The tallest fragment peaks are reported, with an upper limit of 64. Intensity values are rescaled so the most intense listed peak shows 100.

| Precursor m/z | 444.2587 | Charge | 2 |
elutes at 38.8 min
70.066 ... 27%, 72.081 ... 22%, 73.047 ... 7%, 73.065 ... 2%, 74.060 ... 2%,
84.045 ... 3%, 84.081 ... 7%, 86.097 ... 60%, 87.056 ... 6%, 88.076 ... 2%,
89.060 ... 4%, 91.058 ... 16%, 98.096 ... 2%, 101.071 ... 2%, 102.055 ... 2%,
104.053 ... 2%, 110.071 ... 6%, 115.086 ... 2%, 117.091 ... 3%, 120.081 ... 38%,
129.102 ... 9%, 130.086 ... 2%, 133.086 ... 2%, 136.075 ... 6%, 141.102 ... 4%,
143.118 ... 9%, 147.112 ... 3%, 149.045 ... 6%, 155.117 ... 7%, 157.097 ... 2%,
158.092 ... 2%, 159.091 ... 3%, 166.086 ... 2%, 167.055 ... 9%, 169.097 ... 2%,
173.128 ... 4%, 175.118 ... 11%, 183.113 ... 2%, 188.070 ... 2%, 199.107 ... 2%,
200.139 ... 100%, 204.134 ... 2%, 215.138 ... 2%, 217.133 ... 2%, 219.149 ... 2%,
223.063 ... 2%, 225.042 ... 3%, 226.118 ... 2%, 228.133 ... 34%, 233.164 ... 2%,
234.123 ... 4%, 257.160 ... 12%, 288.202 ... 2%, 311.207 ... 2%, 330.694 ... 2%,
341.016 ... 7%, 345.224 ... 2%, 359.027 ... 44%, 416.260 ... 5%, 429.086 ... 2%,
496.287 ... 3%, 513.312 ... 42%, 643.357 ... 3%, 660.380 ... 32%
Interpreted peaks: 175.118 is y1 +R; 288.202 is y2 +I; 345.224 is y3 +G; 416.260 is y4 +A; 513.312 is y5 +P; 257.160 is y5^2; 660.380 is y6 +F; 330.694 is y6^2; 228.133 is b2 +[Carbamidomethyl]-GL; 158.092 is y1-NH3; 496.287 is y5-NH3; 643.357 is y6-NH3; 87.056 is a1; 200.139 is a2; 141.102 is internal-PA-CO; 169.097 is internal-PA; 226.118 is internal-PAG; 70.066 is imm(P); 86.097 is imm(L/I); 120.081 is imm(F)
Hits:
#1 [Carbamidomethyl]-GLFPAGIR (70%)
#2 something unlisted (30%)

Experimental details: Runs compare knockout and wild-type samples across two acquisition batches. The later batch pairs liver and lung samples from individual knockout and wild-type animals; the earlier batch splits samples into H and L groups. Sample details: material: liver. The proteins underwent trypsin digestion. Ion dissociation was performed by HCD.